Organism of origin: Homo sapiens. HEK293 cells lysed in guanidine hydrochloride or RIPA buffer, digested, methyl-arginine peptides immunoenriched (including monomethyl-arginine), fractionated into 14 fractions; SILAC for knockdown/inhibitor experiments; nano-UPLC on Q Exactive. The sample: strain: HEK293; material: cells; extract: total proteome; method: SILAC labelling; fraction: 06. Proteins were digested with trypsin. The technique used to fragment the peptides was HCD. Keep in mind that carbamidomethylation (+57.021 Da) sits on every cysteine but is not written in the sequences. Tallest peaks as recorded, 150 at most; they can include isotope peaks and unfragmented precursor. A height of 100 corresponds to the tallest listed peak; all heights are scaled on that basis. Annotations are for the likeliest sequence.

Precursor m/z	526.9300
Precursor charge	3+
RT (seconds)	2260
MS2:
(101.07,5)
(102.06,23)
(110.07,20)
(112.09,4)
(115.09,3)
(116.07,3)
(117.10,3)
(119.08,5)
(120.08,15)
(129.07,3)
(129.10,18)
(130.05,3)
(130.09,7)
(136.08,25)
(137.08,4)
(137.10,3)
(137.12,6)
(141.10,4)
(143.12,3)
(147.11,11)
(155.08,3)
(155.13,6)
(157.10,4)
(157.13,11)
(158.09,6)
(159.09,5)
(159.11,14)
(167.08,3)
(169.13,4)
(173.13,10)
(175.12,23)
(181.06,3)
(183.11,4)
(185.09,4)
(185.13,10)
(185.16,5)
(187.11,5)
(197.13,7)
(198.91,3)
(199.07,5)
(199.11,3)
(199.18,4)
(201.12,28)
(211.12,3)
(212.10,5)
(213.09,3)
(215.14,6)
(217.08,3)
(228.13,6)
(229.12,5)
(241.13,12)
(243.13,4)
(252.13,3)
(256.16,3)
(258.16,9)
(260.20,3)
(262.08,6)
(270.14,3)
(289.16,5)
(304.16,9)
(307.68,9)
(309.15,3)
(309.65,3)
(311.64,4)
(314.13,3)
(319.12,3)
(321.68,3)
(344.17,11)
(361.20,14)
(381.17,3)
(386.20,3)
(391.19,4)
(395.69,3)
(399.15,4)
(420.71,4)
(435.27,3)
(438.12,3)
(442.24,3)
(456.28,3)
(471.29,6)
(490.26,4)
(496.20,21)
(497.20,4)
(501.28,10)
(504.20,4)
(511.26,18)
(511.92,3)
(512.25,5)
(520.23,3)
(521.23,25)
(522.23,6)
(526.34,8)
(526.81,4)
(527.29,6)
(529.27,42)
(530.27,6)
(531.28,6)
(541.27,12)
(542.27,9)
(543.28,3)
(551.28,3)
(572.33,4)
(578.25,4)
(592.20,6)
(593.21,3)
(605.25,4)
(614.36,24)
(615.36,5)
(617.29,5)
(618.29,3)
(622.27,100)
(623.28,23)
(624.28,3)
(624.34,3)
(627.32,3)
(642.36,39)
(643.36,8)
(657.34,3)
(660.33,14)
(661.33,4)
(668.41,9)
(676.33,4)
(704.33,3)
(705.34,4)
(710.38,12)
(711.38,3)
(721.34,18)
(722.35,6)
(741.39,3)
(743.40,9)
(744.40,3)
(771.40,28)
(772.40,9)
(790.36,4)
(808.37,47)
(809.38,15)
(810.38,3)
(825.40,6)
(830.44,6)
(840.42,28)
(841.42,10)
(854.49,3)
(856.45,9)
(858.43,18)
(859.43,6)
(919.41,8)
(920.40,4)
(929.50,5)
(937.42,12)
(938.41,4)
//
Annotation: 175.12: y1 | 361.20: y2 | 521.23: y3 | 622.27: y4 | 311.64: y4(2+) | 721.34: y5 | 808.37: y6 | 937.42: y7 | 258.16: b2 | 442.24: b4 | 529.27: b5 | 642.36: b6 | 321.68: b6(2+) | 771.40: b7 | 386.20: b7(2+) | 858.43: b8 | 158.09: y1-17 | 344.17: y2-17 | 504.20: y3-17 | 605.25: y4-17 | 790.36: y6-18 | 395.69: y6-18(2+) | 919.41: y7-18 | 241.13: b2-17 | 511.26: b5-18 | 624.34: b6-18 | 840.42: b8-18 | 420.71: b8-18(2+) | 501.28: a5 | 614.36: a6 | 743.40: a7 | 830.44: a8 | 157.10: int(PS-28) | 159.11: int(SV-28) | 167.08: int(PS-18) | 173.13: int(SL-28) | 183.11: int(SL-18) | 185.09: int(PS) | 187.11: int(SV) | 199.07: int(ES-18) | 201.12: int(SL) | 215.14: int(LE-28) | 217.08: int(ES) | 243.13: int(LE) | 262.08: int(TC) | 102.06: imm(E) | 112.09: imm(R-17) | 159.09: imm(W) | 522.23: y3+i | 530.27: b5+i | 615.36: a6+i | 623.28: y4+i | 624.28: y4+2i | 643.36: b6+i | 722.35: y5+i | 744.40: a7+i | 772.40: b7+i | 809.38: y6+i | 810.38: y6+2i | 841.42: b8-18+i | 859.43: b8+i | 920.40: y7-18+i | 938.41: y7+i
Peptide: TRPSSLESVTCWR - probable
Mods: only the fixed ones
Elemental formula: C66H107N21O22S
Theoretical neutral mass: 1577.7620 Da
Error: +3.9 ppm
Matched intensity: 61%
From protein: Leucine-rich repeat-containing protein 41 (LRRC41, Q15345)
Protein's organism: Homo sapiens
Measured neutral mass: 1577.768 Da
Order not fixed by the main ion series: T1-R2, P3-S4